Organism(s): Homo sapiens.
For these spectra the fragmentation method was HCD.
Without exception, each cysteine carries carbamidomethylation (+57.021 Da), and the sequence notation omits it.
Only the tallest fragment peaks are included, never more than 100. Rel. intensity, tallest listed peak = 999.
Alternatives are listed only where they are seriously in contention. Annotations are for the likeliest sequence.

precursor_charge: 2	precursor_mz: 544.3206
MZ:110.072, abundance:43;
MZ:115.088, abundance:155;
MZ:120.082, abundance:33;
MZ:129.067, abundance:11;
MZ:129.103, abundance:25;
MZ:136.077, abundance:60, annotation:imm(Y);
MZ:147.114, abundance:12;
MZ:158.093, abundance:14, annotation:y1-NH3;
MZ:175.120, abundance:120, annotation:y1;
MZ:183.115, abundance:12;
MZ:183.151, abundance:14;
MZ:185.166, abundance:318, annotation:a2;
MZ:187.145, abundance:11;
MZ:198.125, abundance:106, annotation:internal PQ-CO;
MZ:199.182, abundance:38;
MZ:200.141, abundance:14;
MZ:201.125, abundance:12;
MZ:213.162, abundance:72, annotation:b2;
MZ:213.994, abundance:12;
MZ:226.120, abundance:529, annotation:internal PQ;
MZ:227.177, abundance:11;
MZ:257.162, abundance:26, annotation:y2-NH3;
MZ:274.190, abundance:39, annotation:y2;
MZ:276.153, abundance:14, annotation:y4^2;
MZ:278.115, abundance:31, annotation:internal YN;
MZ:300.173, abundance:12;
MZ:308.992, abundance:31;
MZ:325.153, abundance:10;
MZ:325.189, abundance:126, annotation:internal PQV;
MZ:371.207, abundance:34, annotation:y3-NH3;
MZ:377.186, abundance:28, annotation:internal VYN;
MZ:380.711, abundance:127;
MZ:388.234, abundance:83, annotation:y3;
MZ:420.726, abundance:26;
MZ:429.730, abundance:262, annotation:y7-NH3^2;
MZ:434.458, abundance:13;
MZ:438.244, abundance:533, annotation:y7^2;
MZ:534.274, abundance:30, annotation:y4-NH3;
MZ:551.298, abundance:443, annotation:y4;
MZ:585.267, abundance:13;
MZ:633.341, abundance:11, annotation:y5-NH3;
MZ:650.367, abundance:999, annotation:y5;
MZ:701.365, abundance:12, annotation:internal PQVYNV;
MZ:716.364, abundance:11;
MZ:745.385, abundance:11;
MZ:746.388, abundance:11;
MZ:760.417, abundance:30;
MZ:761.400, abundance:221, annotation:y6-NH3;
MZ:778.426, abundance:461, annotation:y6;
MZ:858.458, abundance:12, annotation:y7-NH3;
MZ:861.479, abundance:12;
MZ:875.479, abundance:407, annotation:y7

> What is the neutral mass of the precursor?
1086.627 Da, obtained as 2 × (m/z − 1.00728).

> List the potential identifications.
1. VLPQVYNVR [high, 99%]

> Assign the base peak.
The peak at m/z 650.367 is y5: the last 5 residues (VYNVR), charge 1+.

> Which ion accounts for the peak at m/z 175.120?
The peak at m/z 175.120 comes from y1, that is, the last residue (R), charge 1+.

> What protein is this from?
tRNA (adenine(58)-N(1))-methyltransferase catalytic subunit TRMT61A (TRMT61A, Q96FX7), residues 233 to 241.

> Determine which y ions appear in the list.
y1, y2, y3, y4, y5, y6 and y7.